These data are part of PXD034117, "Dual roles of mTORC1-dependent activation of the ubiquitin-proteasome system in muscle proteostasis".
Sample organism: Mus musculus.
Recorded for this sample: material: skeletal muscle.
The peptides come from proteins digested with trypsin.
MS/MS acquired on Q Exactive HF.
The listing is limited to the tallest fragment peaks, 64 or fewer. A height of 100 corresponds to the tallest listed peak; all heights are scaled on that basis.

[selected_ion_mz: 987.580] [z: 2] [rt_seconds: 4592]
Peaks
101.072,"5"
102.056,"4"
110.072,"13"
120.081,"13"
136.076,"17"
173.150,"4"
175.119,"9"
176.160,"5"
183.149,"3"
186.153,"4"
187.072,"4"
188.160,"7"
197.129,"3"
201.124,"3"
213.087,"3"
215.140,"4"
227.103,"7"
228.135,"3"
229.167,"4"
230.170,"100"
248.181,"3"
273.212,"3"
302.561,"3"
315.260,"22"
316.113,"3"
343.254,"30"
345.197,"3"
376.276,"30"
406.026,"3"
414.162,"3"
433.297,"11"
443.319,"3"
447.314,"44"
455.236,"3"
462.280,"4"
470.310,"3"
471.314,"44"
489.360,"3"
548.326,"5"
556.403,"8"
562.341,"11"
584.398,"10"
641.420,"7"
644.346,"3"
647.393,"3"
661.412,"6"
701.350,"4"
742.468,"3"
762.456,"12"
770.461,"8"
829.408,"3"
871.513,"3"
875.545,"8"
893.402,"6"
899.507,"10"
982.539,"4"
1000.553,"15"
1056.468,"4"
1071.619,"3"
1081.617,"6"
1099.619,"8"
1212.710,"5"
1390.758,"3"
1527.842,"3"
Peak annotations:
y1	376.276
y2	447.314
y3	562.341
y4	661.412
y5	762.456
y6	875.545
y11	1390.758
b1	343.254
b2	471.314
b3	584.398
b4	641.420
b5	770.461
b6	899.507
b7	1000.553
b8	1099.619
b9	1212.710
b12	1527.842
b7-H2O	982.539
b8-H2O	1081.617
a1	315.260
a2	443.319
a3	556.403
a5	742.468
a6	871.513
int. GE	187.072
int. IT-H2O	197.129
int. TV	201.124
int. IT	215.140
int. GEE	316.113
Imm-Q	101.072
Imm-E	102.056
whole tag	230.170
Potential peptides:
1. (+229.16)-IQIGEETVITVDAK(+229.16) | 0.99
Mods: a TMT 6/10/11-plex tag on the N-terminus and a TMT 6/10/11-plex tag on K14
Molecular formula: C82[13C]8H154N18[15N]2O28
Intensity explained: 72%
Cleavages seen: 13 of 13
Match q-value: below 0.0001
Protein: Filamin-C (Flnc, Q8VHX6)
Location: 1659-1672
Organism: Mus musculus
Neutral mass: 1973.145 Da